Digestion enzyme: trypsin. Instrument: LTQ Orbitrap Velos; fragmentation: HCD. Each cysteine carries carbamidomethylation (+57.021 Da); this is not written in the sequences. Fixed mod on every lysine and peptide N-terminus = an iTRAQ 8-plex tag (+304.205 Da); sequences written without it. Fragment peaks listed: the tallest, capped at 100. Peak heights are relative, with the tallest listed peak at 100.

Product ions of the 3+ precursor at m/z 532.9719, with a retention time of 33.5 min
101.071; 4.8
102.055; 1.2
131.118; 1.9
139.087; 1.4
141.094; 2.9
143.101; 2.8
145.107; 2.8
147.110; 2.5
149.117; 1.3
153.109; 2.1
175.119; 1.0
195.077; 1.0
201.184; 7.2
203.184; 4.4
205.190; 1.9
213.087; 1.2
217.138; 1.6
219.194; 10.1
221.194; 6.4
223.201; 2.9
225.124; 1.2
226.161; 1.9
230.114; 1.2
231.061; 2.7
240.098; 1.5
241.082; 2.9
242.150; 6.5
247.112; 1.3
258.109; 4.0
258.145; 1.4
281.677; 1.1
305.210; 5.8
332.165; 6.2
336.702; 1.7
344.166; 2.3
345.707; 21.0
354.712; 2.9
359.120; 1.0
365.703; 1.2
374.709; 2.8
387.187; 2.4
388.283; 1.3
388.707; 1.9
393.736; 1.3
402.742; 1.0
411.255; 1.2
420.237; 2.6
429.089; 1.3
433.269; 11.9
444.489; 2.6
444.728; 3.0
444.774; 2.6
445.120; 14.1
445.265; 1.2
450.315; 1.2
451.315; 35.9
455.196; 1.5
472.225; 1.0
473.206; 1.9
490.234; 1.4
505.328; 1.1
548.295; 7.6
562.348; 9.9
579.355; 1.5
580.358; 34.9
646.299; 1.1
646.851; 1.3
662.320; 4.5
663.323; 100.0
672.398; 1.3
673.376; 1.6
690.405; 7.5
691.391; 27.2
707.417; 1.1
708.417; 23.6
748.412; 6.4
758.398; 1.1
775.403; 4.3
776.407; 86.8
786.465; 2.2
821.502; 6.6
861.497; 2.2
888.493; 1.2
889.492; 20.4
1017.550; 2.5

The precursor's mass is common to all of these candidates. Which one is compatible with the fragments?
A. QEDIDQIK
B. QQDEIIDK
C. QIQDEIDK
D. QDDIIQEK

Choose D, QDDIIQEK. How many b and y ions does each candidate match? 3 for A, 3 for B, 3 for C and 13 for D.

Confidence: 99%
Annotated peaks: 451.315 y1, 226.161 y1^2, 580.358 y2, 708.417 y3, 354.712 y3^2, 821.502 y4, 411.255 y4^2, 433.269 b1, 548.295 b2, 663.323 b3, 776.407 b4, 889.492 b5, 1017.550 b6, 562.348 y2-18, 281.677 y2-18^2, 690.405 y3-18, 691.391 y3-17, 345.707 y3-18^2, 402.742 y4-17^2, 646.299 b3-17, 758.398 b4-18, 748.412 a4, 861.497 a5, 230.114 internal QE-28, 231.061 internal DD, 240.098 internal QE-18, 242.150 internal IQ, 258.109 internal QE, 101.071 imm Q, 102.055 imm E, 305.210 intact tag